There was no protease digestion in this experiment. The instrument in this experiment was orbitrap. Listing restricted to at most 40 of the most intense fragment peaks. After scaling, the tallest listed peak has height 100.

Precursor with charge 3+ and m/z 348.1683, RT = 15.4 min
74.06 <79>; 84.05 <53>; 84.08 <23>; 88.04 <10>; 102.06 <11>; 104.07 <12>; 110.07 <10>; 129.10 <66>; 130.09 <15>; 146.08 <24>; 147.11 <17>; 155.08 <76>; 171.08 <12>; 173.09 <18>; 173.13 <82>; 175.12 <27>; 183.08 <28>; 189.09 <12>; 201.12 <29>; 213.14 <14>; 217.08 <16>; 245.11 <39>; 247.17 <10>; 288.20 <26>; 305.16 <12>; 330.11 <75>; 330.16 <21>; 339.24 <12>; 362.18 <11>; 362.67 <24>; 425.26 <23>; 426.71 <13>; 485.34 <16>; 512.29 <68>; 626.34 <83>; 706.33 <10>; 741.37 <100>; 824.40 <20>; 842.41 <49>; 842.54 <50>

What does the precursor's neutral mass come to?
(m/z − 1.00728) × 3 = 1041.483 Da.

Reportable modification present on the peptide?
The answer is no.

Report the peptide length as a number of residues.
It contains 9 residues.

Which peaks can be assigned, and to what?
| m/z | ion |
|---|---|
| 175.12 | y1 |
| 288.20 | y2 |
| 425.26 | y3 |
| 213.14 | y3^2 |
| 512.29 | y4 |
| 626.34 | y5 |
| 741.37 | y6 |
| 842.41 | y7 |
| 305.16 | y5-17^2 |
| 362.18 | y6-18^2 |
| 362.67 | y6-17^2 |
| 824.40 | y7-18 |
| 183.08 | b2-18 |
| 102.06 | a1 |
| 173.09 | a2 |
| 189.09 | int. TD-28 |
| 217.08 | int. TD |
| 74.06 | imm T |
| 84.05 | imm E-18 |
| 88.04 | imm D |
| 110.07 | imm H |

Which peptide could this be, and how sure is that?
EATDNSHLR [confident, 99%]

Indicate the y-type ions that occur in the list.
y1, y2, y3, y4, y5, y6 and y7.